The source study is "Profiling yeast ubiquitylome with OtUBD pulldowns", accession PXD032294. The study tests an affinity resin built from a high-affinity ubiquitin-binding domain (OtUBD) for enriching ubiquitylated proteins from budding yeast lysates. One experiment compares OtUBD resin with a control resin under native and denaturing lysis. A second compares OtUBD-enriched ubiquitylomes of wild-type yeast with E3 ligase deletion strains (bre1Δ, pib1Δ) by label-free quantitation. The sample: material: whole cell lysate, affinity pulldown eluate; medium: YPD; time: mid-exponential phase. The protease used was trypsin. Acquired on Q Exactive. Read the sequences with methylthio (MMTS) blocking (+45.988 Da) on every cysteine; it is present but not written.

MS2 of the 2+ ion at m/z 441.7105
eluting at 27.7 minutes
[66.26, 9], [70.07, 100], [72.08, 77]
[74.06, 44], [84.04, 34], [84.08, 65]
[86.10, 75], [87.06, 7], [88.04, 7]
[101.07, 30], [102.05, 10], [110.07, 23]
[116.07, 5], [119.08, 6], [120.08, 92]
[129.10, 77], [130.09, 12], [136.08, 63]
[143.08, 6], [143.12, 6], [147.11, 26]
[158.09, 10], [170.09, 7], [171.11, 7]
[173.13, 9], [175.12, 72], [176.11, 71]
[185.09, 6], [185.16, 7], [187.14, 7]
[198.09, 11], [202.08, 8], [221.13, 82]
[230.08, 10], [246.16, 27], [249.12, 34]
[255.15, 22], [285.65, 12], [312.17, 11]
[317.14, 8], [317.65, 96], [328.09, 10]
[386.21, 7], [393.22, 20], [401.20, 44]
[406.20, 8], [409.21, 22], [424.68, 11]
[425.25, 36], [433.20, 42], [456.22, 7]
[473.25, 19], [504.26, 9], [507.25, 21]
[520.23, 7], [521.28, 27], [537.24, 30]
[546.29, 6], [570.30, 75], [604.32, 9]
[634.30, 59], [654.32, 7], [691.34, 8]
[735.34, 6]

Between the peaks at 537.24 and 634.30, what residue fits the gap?
Peak-to-peak difference 97.06; matches proline (P), residue mass 97.05.

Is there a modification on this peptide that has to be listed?
Yes, the peptide has oxidation on M5.

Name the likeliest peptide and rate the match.
FTPSM[Oxidation]QR (0.99)

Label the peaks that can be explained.
* 70.07 = P immonium
* 74.06 = T immonium
* 84.04 = Q-NH3 immonium
* 101.07 = Q immonium
* 120.08 = F immonium
* 158.09 = y1-NH3
* 175.12 = y1
* 221.13 = a2
* 249.12 = b2
* 285.65 = y5-CH4SO++
* 317.65 = y5++
* 386.21 = y3-CH4SO
* 433.20 = b4
* 473.25 = y4-CH4SO
* 537.24 = y4
* 570.30 = y5-CH4SO
* 634.30 = y5
* 735.34 = y6

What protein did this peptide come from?
C-1-tetrahydrofolate synthase, cytoplasmic (ADE3, P07245), residues 494 to 500 (other genes whose proteins hold it: 1).

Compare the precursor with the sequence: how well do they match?
Against the calculated m/z of 441.7105, the error is -0.1 ppm.